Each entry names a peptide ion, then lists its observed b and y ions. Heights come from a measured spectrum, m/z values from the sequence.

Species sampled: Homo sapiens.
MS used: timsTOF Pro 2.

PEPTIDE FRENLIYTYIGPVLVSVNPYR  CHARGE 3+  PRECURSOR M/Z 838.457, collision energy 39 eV
834.447, 1.000 [y7]
648.346, 0.978 [y5]
735.378, 0.978 [y6]
1143.652, 0.913 [y10]
947.531, 0.594 [y8]
549.278, 0.536 [y4]
773.430, 0.529 [b6]
1200.674, 0.471 [y11]
547.262, 0.449 [b4]
1200.605, 0.435 [b9]
435.235, 0.420 [y3]
519.274, 0.391 [b8^2+]
330.677, 0.377 [b5^2+]
657.348, 0.377 [b10^2+]
1046.599, 0.355 [y9]
1370.710, 0.355 [b11]
600.840, 0.341 [y11^2+]
523.803, 0.319 [y9^2+]
783.919, 0.290 [b13^2+]
1313.689, 0.290 [b10]
1313.758, 0.268 [y12]
600.806, 0.196 [b9^2+]
734.385, 0.196 [b12^2+]
474.269, 0.188 [y8^2+]
660.346, 0.188 [b5]
1037.542, 0.181 [b8]
1566.832, 0.181 [b13]
1679.916, 0.174 [b14]
685.859, 0.152 [b11^2+]
572.330, 0.101 [y10^2+]
1088.594, 0.087 [b19^2+]
936.494, 0.080 [b7]
1183.647, 0.080 [y20^2+]
657.382, 0.072 [y12^2+]

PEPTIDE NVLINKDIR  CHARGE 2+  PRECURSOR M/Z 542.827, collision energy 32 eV
288.203, 1.000 [y2]
645.368, 0.828 [y5]
871.536, 0.758 [y7]
327.203, 0.570 [b3]
758.452, 0.570 [y6]
214.119, 0.430 [b2]
970.604, 0.414 [y8]
531.325, 0.328 [y4]
403.230, 0.086 [y3]
797.452, 0.078 [b7]

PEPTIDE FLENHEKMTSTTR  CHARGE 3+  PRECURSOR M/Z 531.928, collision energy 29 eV
667.312, 1.000 [y11^2+]
565.294, 0.875 [y5]
464.246, 0.750 [y4]
449.725, 0.729 [b7^2+]
696.334, 0.688 [y6]
723.854, 0.677 [y12^2+]
348.671, 0.615 [y6^2+]
602.791, 0.583 [y10^2+]
824.429, 0.583 [y7]
390.202, 0.562 [b3]
377.214, 0.469 [y3]
545.769, 0.438 [y9^2+]
641.304, 0.385 [b5]
515.245, 0.333 [b8^2+]
659.808, 0.281 [b11^2+]
276.167, 0.271 [y2]
1090.531, 0.260 [y9]
477.240, 0.240 [y8^2+]
609.285, 0.229 [b10^2+]
770.347, 0.219 [b6]
261.160, 0.115 [b2]
898.442, 0.104 [b7]
953.472, 0.104 [y8]

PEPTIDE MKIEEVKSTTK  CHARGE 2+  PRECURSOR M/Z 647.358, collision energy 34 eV
663.404, 1.000 [y6]
436.240, 0.983 [y4]
1162.668, 0.845 [y10]
921.489, 0.811 [y8]
502.269, 0.724 [b4]
564.335, 0.689 [y5]
260.143, 0.655 [b2]
792.446, 0.517 [y7]
349.208, 0.466 [y3]
1034.573, 0.379 [y9]
373.227, 0.362 [b3]

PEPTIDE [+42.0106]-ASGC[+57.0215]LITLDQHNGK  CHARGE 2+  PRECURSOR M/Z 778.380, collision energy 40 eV
455.236, 1.000 [y4]
583.295, 0.636 [y5]
811.406, 0.523 [y7]
698.322, 0.273 [y6]
973.466, 0.250 [b9]
1101.525, 0.227 [b10]